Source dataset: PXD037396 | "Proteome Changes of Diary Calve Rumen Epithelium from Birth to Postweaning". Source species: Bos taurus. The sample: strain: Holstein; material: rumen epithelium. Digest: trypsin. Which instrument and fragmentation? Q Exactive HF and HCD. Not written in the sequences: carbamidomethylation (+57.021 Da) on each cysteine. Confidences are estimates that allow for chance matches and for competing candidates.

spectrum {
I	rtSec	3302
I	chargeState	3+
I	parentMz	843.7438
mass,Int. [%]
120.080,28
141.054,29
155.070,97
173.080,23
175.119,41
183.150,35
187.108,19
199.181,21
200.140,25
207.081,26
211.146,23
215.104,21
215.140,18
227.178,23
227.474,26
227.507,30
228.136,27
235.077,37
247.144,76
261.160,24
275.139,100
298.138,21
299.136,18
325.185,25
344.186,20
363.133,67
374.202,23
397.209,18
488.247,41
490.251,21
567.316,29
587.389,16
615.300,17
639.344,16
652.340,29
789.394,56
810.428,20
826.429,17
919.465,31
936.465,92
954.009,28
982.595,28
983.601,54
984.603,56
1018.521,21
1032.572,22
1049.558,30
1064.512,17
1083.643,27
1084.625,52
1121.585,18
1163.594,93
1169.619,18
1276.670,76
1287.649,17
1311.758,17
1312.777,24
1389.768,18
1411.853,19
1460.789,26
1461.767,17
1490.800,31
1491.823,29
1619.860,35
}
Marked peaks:
120.080	F immonium
175.119	y1
207.081	a2
235.077	b2
299.136	b3-64
344.186	y3-17
363.133	b3
652.340	y5
789.394	y6
810.428	y13^2+
936.465	y7
954.009	y16^2+
1018.521	y17^2+
1049.558	y8
1163.594	y9
1276.670	y10
1389.768	y11
1490.800	y12
1619.860	y13
Rank 1: M[Oxidation]SQMESSIETIINIFHQYSVR 95%
Modifications: oxidation on M1; Molecular formula: C109H173N29O36S2; Share of listed intensity explained: 36%; Bond coverage: 14 of 20; Protein's organism: Bos taurus; Order not shown by the fragments: M1-S2, S6-I8, Q17-V20